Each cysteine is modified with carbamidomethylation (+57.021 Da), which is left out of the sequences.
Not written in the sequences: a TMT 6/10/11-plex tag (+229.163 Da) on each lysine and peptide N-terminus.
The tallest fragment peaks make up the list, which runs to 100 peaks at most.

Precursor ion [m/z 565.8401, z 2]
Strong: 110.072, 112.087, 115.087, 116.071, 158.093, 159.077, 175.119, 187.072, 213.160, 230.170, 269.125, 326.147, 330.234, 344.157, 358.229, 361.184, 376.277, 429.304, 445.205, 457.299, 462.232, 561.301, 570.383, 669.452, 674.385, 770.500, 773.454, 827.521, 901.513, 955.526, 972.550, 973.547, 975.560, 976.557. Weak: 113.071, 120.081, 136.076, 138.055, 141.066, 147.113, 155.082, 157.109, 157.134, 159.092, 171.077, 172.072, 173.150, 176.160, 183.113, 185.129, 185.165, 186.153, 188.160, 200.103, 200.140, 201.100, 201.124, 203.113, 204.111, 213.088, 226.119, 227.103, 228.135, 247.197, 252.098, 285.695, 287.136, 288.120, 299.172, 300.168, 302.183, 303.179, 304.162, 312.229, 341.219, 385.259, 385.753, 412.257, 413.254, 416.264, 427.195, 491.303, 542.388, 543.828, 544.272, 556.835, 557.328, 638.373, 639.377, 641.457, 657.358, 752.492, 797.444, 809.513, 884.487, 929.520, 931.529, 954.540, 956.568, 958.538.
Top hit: QVITVDAR
Probability correct: 50%
Runners-up: QVIVTDAR (prob. 45%)
The order of two neighbouring residues is in doubt.
Neutral mass: 1129.666 Da
Interpreted peaks (best match):
mz,ion
112.087,imm(R-NH3)
157.109,y1-H2O
158.093,y1-NH3
175.119,y1
230.170,intact tag
330.234,a1
344.157,y3-NH3
358.229,b1
361.184,y3
429.304,a2
457.299,b2
542.388,a3
544.272,y5-NH3
556.835,p-H2O²⁺
557.328,p-NH3²⁺
561.301,y5
570.383,b3
657.358,y6-NH3
674.385,y6
752.492,b5-H2O
770.500,b5
773.454,y7
956.568,b7

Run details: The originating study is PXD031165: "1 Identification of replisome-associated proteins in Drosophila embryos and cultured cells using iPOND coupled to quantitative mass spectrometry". The sample was sourced from Drosophila melanogaster. Sample details: extract: iPOND streptavidin pull-down of EdU-labelled nascent chromatin; multiplexed conditions: EdU pulse and thymidine chase replicates. Protease for the digest: trypsin. Peptide fragmentation: HCD.